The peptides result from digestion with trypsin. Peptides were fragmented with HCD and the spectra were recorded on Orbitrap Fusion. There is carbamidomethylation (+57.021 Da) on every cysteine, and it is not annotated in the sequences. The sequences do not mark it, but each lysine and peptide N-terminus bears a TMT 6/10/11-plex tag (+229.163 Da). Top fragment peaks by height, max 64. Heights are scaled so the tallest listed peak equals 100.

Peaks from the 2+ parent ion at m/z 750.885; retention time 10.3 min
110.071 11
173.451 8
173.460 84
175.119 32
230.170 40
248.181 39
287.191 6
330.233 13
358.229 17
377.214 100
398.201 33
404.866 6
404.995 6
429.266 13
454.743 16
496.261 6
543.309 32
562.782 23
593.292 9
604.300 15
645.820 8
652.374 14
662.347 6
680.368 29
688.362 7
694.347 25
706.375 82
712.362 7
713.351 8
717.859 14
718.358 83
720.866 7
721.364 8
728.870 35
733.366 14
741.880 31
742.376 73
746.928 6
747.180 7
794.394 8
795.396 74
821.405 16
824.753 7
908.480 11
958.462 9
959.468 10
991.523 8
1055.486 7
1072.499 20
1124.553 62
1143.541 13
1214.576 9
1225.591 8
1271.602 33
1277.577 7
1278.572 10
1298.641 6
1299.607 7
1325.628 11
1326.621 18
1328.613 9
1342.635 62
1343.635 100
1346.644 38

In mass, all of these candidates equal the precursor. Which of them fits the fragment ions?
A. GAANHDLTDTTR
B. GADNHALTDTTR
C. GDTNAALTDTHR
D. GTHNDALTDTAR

Selected: A, GAANHDLTDTTR.

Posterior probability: 99%
Ions assigned: {"110.071": "immonium H", "175.119": "y1", "230.170": "whole tag", "287.191": "b1", "330.233": "a2", "358.229": "b2", "377.214": "y3", "398.201": "b6 2+", "429.266": "b3", "454.743": "b7 2+", "496.261": "b8-H2O 2+", "543.309": "b4", "562.782": "b9 2+", "593.292": "y5", "604.300": "b10-H2O 2+", "652.374": "a5", "680.368": "b5", "688.362": "y6-H2O", "706.375": "y6", "741.880": "parent-H2O 2+", "742.376": "parent-NH3 2+", "795.396": "b6", "821.405": "y7", "908.480": "b7", "958.462": "y8", "959.468": "y8 13C", "991.523": "b8-H2O", "1055.486": "y9-NH3", "1072.499": "y9", "1124.553": "b9", "1143.541": "y10", "1214.576": "y11", "1225.591": "b10"}